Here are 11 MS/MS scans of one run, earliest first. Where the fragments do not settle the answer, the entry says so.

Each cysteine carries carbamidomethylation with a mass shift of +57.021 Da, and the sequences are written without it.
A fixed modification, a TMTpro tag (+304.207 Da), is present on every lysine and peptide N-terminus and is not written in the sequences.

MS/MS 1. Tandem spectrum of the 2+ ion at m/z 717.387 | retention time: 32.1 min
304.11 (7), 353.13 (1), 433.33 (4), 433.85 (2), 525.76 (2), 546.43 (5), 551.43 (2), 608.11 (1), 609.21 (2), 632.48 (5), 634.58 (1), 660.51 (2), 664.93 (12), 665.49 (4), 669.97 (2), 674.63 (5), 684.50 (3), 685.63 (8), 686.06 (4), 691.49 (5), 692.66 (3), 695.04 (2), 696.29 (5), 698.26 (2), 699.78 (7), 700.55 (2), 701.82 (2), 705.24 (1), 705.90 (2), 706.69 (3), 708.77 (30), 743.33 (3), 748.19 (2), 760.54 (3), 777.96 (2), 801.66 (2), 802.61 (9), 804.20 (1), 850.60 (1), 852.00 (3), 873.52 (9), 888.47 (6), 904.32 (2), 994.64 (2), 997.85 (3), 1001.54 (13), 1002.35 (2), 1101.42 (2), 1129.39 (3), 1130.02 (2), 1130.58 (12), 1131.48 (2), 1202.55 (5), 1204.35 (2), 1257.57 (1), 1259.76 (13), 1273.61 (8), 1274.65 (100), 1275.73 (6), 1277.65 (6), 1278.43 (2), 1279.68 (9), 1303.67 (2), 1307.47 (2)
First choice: QLQQAQEER [very high]
Intensity explained: 32%; Protein match: GRIP1-associated protein 1 (Gripap1, Q8VD04); Observed mass: 1432.759 Da
Interpreted peaks:
304.11 7 y2
353.13 1 none
433.33 4 none
433.85 2 none
525.76 2 none
546.43 5 b2
551.43 2 none
608.11 1 none
609.21 2 none
632.48 5 y5
634.58 1 none
660.51 2 none
664.93 12 none
665.49 4 none
669.97 2 none
674.63 5 b3
684.50 3 none
685.63 8 none
686.06 4 none
691.49 5 none
692.66 3 none
695.04 2 none
696.29 5 none
698.26 2 none
699.78 7 none
700.55 2 none
701.82 2 none
705.24 1 none
705.90 2 none
706.69 3 none
708.77 30 prec-18^2+
743.33 3 y6-17
748.19 2 none
760.54 3 y6
777.96 2 none
801.66 2 none
802.61 9 b4
804.20 1 none
850.60 1 none
852.00 3 none
873.52 9 b5
888.47 6 y7
904.32 2 none
994.64 2 none
997.85 3 none
1001.54 13 y8 or b6
1002.35 2 none
1101.42 2 none
1129.39 3 none
1130.02 2 none
1130.58 12 b7
1131.48 2 b7 iso1
1202.55 5 none
1204.35 2 none
1257.57 1 none
1259.76 13 b8
1273.61 8 none
1274.65 100 none
1275.73 6 none
1277.65 6 none
1278.43 2 none
1279.68 9 none
1303.67 2 none
1307.47 2 none

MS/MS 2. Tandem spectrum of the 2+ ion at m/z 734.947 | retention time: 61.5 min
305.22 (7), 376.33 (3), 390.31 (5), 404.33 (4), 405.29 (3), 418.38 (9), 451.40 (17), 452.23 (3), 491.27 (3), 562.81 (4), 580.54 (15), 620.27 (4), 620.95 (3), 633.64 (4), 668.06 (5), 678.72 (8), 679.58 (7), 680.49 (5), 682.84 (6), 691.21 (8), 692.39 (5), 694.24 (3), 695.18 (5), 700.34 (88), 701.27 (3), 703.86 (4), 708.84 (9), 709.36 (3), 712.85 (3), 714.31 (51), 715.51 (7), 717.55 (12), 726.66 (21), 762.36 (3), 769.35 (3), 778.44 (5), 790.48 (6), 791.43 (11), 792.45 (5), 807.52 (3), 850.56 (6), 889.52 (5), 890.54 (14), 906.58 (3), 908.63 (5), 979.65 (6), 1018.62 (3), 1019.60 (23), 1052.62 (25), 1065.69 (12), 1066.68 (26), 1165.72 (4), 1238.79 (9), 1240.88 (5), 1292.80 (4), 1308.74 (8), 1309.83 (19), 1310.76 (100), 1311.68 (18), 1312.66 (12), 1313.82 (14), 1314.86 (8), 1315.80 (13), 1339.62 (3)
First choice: VSEAVVEK [high]
Intensity explained: 11%; Protein match: Basement membrane-specific heparan sulfate proteoglycan core protein (Hspg2, Q05793); Observed mass: 1467.879 Da
Interpreted peaks:
305.22 7 none
376.33 3 a1
390.31 5 none
404.33 4 b1
405.29 3 none
418.38 9 none
451.40 17 y1
452.23 3 y1 iso1
491.27 3 b2
562.81 4 none
580.54 15 y2
620.27 4 b3
620.95 3 none
633.64 4 none
668.06 5 none
678.72 8 none
679.58 7 none
680.49 5 none
682.84 6 none
691.21 8 none
692.39 5 none
694.24 3 none
695.18 5 none
700.34 88 none
701.27 3 none
703.86 4 none
708.84 9 none
709.36 3 none
712.85 3 none
714.31 51 none
715.51 7 none
717.55 12 none
726.66 21 none
762.36 3 none
769.35 3 none
778.44 5 y4
790.48 6 b5
791.43 11 none
792.45 5 none
807.52 3 none
850.56 6 none
889.52 5 b6
890.54 14 none
906.58 3 none
908.63 5 none
979.65 6 none
1018.62 3 b7
1019.60 23 none
1052.62 25 none
1065.69 12 y7
1066.68 26 none
1165.72 4 none
1238.79 9 none
1240.88 5 none
1292.80 4 none
1308.74 8 none
1309.83 19 none
1310.76 100 none
1311.68 18 none
1312.66 12 none
1313.82 14 none
1314.86 8 none
1315.80 13 none
1339.62 3 none

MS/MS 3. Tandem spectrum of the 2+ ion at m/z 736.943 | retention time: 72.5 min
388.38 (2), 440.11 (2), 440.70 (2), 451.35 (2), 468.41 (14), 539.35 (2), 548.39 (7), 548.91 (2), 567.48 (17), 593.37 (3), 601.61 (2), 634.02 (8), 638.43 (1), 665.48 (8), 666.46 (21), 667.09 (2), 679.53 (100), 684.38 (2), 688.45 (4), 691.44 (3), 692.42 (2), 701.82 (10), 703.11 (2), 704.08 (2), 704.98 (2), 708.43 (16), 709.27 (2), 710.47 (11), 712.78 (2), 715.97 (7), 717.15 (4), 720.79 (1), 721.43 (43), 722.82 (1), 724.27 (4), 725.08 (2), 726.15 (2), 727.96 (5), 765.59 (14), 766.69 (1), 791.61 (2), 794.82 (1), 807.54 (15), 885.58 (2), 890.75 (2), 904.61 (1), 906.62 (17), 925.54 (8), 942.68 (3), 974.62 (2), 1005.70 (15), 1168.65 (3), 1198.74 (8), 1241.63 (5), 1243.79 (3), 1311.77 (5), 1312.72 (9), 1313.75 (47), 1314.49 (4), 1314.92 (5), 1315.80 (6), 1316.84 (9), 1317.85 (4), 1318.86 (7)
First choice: YVVVCKP [very high]
Intensity explained: 49%; Protein match: Rhodopsin (Rho, P15409); Observed mass: 1471.871 Da
Interpreted peaks:
388.38 2 none
440.11 2 none
440.70 2 none
451.35 2 none
468.41 14 b1
539.35 2 none
548.39 7 y2
548.91 2 none
567.48 17 b2
593.37 3 none
601.61 2 none
634.02 8 none
638.43 1 none
665.48 8 none
666.46 21 b3
667.09 2 none
679.53 100 b6^2+
684.38 2 none
688.45 4 none
691.44 3 y3-17
692.42 2 none
701.82 10 none
703.11 2 none
704.08 2 none
704.98 2 none
708.43 16 y3
709.27 2 y3 iso1
710.47 11 none
712.78 2 none
715.97 7 none
717.15 4 none
720.79 1 none
721.43 43 none
722.82 1 none
724.27 4 none
725.08 2 none
726.15 2 none
727.96 5 prec-18^2+
765.59 14 b4
766.69 1 b4 iso1
791.61 2 none
794.82 1 none
807.54 15 y4
885.58 2 none
890.75 2 none
904.61 1 none
906.62 17 y5
925.54 8 b5
942.68 3 none
974.62 2 none
1005.70 15 y6
1168.65 3 none
1198.74 8 none
1241.63 5 none
1243.79 3 none
1311.77 5 none
1312.72 9 none
1313.75 47 none
1314.49 4 none
1314.92 5 none
1315.80 6 none
1316.84 9 none
1317.85 4 none
1318.86 7 none

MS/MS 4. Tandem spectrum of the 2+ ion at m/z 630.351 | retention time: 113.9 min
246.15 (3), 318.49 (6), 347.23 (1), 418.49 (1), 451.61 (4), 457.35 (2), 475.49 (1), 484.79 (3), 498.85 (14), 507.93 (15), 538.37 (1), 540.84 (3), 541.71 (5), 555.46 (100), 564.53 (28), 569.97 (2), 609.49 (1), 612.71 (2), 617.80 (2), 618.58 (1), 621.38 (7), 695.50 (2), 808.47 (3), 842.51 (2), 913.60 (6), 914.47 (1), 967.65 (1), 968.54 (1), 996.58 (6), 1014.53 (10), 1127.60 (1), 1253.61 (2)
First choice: YLNFATLN [high]
Intensity explained: 28%; Protein match: Rod cGMP-specific 3',5'-cyclic phosphodiesterase subunit beta (Pde6b, P23440); Observed mass: 1258.687 Da
Interpreted peaks:
246.15 3 y2
318.49 6 none
347.23 1 y3
418.49 1 none
451.61 4 none
457.35 2 none
475.49 1 none
484.79 3 none
498.85 14 none
507.93 15 none
538.37 1 none
540.84 3 none
541.71 5 none
555.46 100 none
564.53 28 b2-17 or b7^2+
569.97 2 none
609.49 1 none
612.71 2 none
617.80 2 none
618.58 1 none
621.38 7 prec-18^2+
695.50 2 b3
808.47 3 none
842.51 2 b4
913.60 6 b5
914.47 1 b5 iso1
967.65 1 none
968.54 1 none
996.58 6 b6-18
1014.53 10 b6
1127.60 1 none
1253.61 2 none

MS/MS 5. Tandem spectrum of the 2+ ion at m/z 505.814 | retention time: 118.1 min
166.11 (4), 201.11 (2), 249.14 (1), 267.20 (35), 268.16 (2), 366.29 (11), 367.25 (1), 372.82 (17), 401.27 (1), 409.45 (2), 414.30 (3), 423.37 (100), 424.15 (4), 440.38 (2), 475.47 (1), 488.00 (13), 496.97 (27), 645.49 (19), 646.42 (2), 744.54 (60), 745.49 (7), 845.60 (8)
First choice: GIGIVTF [very high]
Intensity explained: 55%; Protein match: Heterogeneous nuclear ribonucleoprotein M (Hnrnpm, Q9D0E1); Observed mass: 1009.613 Da
Interpreted peaks:
166.11 4 y1
201.11 2 none
249.14 1 y2-18
267.20 35 y2
268.16 2 none
366.29 11 y3
367.25 1 y3 iso1
372.82 17 none
401.27 1 none
409.45 2 none
414.30 3 none
423.37 100 none
424.15 4 none
440.38 2 none
475.47 1 b2
488.00 13 none
496.97 27 prec-18^2+
645.49 19 b4
646.42 2 b4 iso1
744.54 60 b5
745.49 7 b5 iso1
845.60 8 b6

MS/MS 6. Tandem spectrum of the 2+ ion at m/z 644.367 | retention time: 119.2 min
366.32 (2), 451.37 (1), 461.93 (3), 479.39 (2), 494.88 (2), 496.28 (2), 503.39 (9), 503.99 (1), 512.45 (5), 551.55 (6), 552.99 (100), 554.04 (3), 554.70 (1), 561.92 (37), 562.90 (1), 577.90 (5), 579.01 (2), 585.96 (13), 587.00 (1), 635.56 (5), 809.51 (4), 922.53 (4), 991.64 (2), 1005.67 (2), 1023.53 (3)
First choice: GYGAGVITVF [high]
Intensity explained: 7%; Protein match: ADP-ribosylhydrolase ARH3 (Adprs, Q8CG72); Observed mass: 1286.719 Da
Interpreted peaks:
366.32 2 y3
451.37 1 none
461.93 3 none
479.39 2 y4
494.88 2 none
496.28 2 none
503.39 9 none
503.99 1 none
512.45 5 none
551.55 6 none
552.99 100 none
554.04 3 none
554.70 1 none
561.92 37 none
562.90 1 none
577.90 5 none
579.01 2 none
585.96 13 none
587.00 1 none
635.56 5 none
809.51 4 b6
922.53 4 b7
991.64 2 none
1005.67 2 none
1023.53 3 b8

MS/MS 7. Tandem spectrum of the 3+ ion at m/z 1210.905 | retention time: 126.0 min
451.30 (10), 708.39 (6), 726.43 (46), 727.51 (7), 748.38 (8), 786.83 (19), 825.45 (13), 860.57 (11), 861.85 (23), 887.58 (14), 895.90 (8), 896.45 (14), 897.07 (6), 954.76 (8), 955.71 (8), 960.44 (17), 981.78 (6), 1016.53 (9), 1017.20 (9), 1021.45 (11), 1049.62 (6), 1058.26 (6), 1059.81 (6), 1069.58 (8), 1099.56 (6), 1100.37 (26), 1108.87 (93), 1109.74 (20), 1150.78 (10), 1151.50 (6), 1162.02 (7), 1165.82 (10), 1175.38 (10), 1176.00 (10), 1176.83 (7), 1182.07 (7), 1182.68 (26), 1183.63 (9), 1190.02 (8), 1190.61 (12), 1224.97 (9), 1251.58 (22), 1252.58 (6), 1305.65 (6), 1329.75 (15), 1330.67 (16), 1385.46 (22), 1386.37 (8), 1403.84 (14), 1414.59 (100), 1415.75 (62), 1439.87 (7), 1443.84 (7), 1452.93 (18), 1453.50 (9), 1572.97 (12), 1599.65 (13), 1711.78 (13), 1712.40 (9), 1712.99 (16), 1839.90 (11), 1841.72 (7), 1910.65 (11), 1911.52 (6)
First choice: QWEICDDYPSLQAM(ox)GWFNNEVGSMK with an M+1 precursor [moderate]; alternatively QWEICDDYPSLQAM(ox)GWFNN(deam)EVGSMK [very low]
Either deamidation, or the instrument picked a heavier isotope.
Observed mass: 3629.693 Da (M+1 peak)
Interpreted peaks (best match):
451.30 10 y1
708.39 6 y4-18
726.43 46 y4
727.51 7 y4 iso1
748.38 8 b3
786.83 19 y11^2+
825.45 13 y5
860.57 11 y12^2+
861.85 23 none
887.58 14 none
895.90 8 y13^2+
896.45 14 none
897.07 6 none
954.76 8 y6
955.71 8 none
960.44 17 y14^2+
981.78 6 none
1016.53 9 y15^2+
1017.20 9 none
1021.45 11 b5
1049.62 6 none
1058.26 6 b15^2+
1059.81 6 none
1069.58 8 none
1099.56 6 y17-18^2+
1100.37 26 none
1108.87 93 y17^2+
1109.74 20 none
1150.78 10 none
1151.50 6 b16^2+
1162.02 7 none
1165.82 10 none
1175.38 10 none
1176.00 10 none
1176.83 7 none
1182.07 7 none
1182.68 26 y8
1183.63 9 y8 iso1
1190.02 8 y18^2+
1190.61 12 none
1224.97 9 b17^2+
1251.58 22 b7
1252.58 6 b7 iso1
1305.65 6 none
1329.75 15 y9
1330.67 16 none
1385.46 22 y21^2+
1386.37 8 none
1403.84 14 none
1414.59 100 b8
1415.75 62 b8 iso1
1439.87 7 none
1443.84 7 b21-18^2+
1452.93 18 b21^2+
1453.50 9 none
1572.97 12 y11
1599.65 13 y24^2+
1711.78 13 b11
1712.40 9 none
1712.99 16 none
1839.90 11 b12
1841.72 7 none
1910.65 11 none
1911.52 6 none

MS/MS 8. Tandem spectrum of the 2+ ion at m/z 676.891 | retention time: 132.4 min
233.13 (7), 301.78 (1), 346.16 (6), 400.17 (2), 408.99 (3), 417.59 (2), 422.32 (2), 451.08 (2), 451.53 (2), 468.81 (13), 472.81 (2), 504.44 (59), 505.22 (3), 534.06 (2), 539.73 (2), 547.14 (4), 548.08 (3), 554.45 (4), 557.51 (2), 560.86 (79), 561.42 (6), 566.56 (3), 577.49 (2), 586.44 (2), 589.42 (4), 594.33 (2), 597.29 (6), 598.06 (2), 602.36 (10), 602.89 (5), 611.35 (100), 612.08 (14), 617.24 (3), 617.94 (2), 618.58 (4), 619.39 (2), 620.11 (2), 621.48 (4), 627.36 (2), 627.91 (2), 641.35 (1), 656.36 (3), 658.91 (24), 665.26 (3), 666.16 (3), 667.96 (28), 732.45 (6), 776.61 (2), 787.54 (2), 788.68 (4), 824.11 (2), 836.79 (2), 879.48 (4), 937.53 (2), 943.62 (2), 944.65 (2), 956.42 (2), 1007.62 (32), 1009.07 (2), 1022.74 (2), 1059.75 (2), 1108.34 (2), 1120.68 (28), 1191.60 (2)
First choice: AELNFGAITL [very high]
Intensity explained: 21%; Protein match: Argininosuccinate lyase (Asl, Q91YI0); Observed mass: 1351.767 Da
Interpreted peaks:
233.13 7 y2
301.78 1 none
346.16 6 y3
400.17 2 none
408.99 3 none
417.59 2 none
422.32 2 none
451.08 2 none
451.53 2 none
468.81 13 none
472.81 2 none
504.44 59 none
505.22 3 none
534.06 2 none
539.73 2 none
547.14 4 none
548.08 3 none
554.45 4 none
557.51 2 none
560.86 79 none
561.42 6 none
566.56 3 none
577.49 2 none
586.44 2 none
589.42 4 none
594.33 2 none
597.29 6 none
598.06 2 none
602.36 10 none
602.89 5 none
611.35 100 none
612.08 14 none
617.24 3 none
617.94 2 none
618.58 4 none
619.39 2 none
620.11 2 none
621.48 4 y6
627.36 2 none
627.91 2 none
641.35 1 none
656.36 3 none
658.91 24 none
665.26 3 none
666.16 3 none
667.96 28 prec-18^2+
732.45 6 b4
776.61 2 none
787.54 2 none
788.68 4 none
824.11 2 none
836.79 2 none
879.48 4 b5
937.53 2 none
943.62 2 none
944.65 2 none
956.42 2 none
1007.62 32 b7
1009.07 2 none
1022.74 2 none
1059.75 2 none
1108.34 2 none
1120.68 28 b8
1191.60 2 none

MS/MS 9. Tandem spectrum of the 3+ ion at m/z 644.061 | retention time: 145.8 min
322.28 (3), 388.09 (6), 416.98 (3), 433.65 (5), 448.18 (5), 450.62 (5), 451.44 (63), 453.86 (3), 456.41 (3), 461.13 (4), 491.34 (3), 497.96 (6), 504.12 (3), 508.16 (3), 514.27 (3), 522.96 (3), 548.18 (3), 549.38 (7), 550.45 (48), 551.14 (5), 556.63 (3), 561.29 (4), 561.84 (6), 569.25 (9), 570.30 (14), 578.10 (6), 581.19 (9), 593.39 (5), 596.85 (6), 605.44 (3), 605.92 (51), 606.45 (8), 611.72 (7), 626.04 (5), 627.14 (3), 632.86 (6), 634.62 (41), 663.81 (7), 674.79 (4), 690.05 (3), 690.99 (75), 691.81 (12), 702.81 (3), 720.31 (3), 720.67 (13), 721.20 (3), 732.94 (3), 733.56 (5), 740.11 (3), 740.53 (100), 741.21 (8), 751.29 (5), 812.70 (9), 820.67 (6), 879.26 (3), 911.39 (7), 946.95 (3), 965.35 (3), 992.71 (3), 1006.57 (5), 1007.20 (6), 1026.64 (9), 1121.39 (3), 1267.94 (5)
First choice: ADSLHRLGLPN(deam)K [very low]; alternatively ADSLHRLGLPNK with an M+1 precursor [very low]
Either deamidation, or the instrument picked a heavier isotope.
Observed mass: 1929.161 Da
Interpreted peaks (best match):
322.28 3 none
388.09 6 none
416.98 3 none
433.65 5 none
448.18 5 none
450.62 5 none
451.44 63 y1
453.86 3 none
456.41 3 none
461.13 4 none
491.34 3 b2
497.96 6 none
504.12 3 none
508.16 3 none
514.27 3 none
522.96 3 none
548.18 3 none
549.38 7 none
550.45 48 a3
551.14 5 none
556.63 3 none
561.29 4 none
561.84 6 none
569.25 9 b8-18^2+
570.30 14 none
578.10 6 b8^2+
581.19 9 none
593.39 5 none
596.85 6 none
605.44 3 none
605.92 51 none
606.45 8 none
611.72 7 none
626.04 5 none
627.14 3 none
632.86 6 none
634.62 41 b9^2+
663.81 7 none
674.79 4 none
690.05 3 none
690.99 75 none
691.81 12 none
702.81 3 none
720.31 3 none
720.67 13 y10^2+
721.20 3 none
732.94 3 none
733.56 5 none
740.11 3 none
740.53 100 b11^2+
741.21 8 none
751.29 5 none
812.70 9 none
820.67 6 none
879.26 3 none
911.39 7 none
946.95 3 none
965.35 3 none
992.71 3 none
1006.57 5 none
1007.20 6 none
1026.64 9 none
1121.39 3 none
1267.94 5 b9

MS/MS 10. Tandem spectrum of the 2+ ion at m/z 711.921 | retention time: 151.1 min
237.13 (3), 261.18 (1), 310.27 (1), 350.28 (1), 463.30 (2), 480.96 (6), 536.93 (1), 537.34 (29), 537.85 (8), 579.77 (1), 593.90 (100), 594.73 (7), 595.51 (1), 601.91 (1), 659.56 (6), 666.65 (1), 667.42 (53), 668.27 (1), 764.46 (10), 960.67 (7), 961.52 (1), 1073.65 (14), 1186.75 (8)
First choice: LSCVPVLIFA [high]
Intensity explained: 19%; Protein match: ADP-ribosylation factor-like protein 3 (Arl3, Q9WUL7); Observed mass: 1421.827 Da
Interpreted peaks:
237.13 3 y2
261.18 1 none
310.27 1 none
350.28 1 y3
463.30 2 y4
480.96 6 none
536.93 1 none
537.34 29 none
537.85 8 none
579.77 1 none
593.90 100 none
594.73 7 none
595.51 1 none
601.91 1 none
659.56 6 y6
666.65 1 none
667.42 53 none
668.27 1 none
764.46 10 b4
960.67 7 b6
961.52 1 b6 iso1
1073.65 14 b7
1186.75 8 b8

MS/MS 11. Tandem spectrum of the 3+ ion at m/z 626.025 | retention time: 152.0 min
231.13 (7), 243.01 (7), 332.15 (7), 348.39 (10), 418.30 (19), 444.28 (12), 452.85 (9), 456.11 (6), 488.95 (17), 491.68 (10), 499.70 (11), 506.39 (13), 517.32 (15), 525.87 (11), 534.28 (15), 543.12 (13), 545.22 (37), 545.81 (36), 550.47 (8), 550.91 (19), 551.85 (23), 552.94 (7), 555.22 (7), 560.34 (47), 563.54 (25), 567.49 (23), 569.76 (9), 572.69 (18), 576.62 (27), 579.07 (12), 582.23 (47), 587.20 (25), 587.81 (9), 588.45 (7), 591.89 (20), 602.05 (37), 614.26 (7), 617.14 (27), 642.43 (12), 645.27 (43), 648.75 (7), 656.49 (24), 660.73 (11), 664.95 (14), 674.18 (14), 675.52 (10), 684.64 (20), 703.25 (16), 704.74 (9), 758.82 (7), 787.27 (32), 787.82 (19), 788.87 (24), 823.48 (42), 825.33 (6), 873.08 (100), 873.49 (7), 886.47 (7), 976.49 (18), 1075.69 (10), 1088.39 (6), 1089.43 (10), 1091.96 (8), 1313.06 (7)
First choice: LELSDNIISGGLEVL [high]
Intensity explained: 38%; Protein match: Acidic leucine-rich nuclear phosphoprotein 32 family member E (Anp32e, P97822); Observed mass: 1875.053 Da
Interpreted peaks:
231.13 7 y2
243.01 7 none
332.15 7 none
348.39 10 none
418.30 19 b1
444.28 12 none
452.85 9 none
456.11 6 none
488.95 17 b6^2+
491.68 10 none
499.70 11 none
506.39 13 none
517.32 15 none
525.87 11 none
534.28 15 none
543.12 13 none
545.22 37 b7^2+
545.81 36 none
550.47 8 none
550.91 19 none
551.85 23 none
552.94 7 none
555.22 7 none
560.34 47 none
563.54 25 none
567.49 23 none
569.76 9 none
572.69 18 none
576.62 27 none
579.07 12 none
582.23 47 none
587.20 25 y6
587.81 9 none
588.45 7 none
591.89 20 none
602.05 37 b8^2+
614.26 7 none
617.14 27 none
642.43 12 b3-18
645.27 43 b9^2+
648.75 7 none
656.49 24 none
660.73 11 none
664.95 14 b10-18^2+
674.18 14 b10^2+ or y7
675.52 10 none
684.64 20 none
703.25 16 none
704.74 9 none
758.82 7 b12^2+
787.27 32 y8
787.82 19 none
788.87 24 none
823.48 42 b13^2+
825.33 6 none
873.08 100 b14^2+
873.49 7 none
886.47 7 none
976.49 18 b6
1075.69 10 none
1088.39 6 none
1089.43 10 b7
1091.96 8 none
1313.06 7 none

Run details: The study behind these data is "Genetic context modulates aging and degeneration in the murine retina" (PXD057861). Sampled organism(s): Mus musculus. Conditions of this sample: material: retina; mixed conditions: nine mouse strains at 4, 12 and 18 months, both sexes, plus pooled carrier channel. The protein sample was treated with trypsin for digestion. The spectra come from Orbitrap Eclipse, and fragmentation was by CID. The fragment scans are low resolution (about ±0.5 m/z).